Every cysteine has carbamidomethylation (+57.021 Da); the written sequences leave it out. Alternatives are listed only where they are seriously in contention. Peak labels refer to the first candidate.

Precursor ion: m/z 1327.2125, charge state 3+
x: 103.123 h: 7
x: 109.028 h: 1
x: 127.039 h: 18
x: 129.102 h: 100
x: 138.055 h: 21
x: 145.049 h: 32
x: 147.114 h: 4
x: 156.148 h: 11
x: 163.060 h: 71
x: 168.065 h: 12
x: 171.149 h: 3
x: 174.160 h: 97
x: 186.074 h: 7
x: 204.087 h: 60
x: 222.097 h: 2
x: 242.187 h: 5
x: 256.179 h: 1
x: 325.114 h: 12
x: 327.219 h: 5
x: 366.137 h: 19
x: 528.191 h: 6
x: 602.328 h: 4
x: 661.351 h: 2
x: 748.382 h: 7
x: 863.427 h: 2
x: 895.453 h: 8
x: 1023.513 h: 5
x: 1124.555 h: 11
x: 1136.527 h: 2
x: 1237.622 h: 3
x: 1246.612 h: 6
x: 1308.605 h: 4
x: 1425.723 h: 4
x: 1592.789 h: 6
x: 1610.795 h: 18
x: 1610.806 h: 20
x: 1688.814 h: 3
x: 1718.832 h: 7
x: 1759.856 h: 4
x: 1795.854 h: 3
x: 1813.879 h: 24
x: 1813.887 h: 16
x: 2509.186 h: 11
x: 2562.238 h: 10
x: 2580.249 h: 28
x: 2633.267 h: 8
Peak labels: 147.114 y1 +K; 661.351 y6; 748.382 y7 +S; 895.453 y8 +F; 1023.513 y9 +Q; 1124.555 y10 +T; 1425.723 y13 +TSL; 863.427 b8; 1136.527 b11 +SAD; 129.102 y1-H2O; 138.055 oxonium HexNAc fragment; 168.065 oxonium HexNAc-2H2O; 186.074 oxonium HexNAc-H2O; 204.087 oxonium HexNAc; 366.137 oxonium HexHexNAc; 528.191 oxonium Hex2HexNAc; 1610.806 Y0; 1813.879 Y1
ID: NATSLTQFSADSLQK carrying about 2368 Da of N-glycan of unsettled composition, taking the precursor as the M+1 isotope peak
Conf.: fairly high, 90%
Next best: n/a
Precursor neutral mass: 3978.616 Da

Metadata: Enzyme used for proteolysis: trypsin.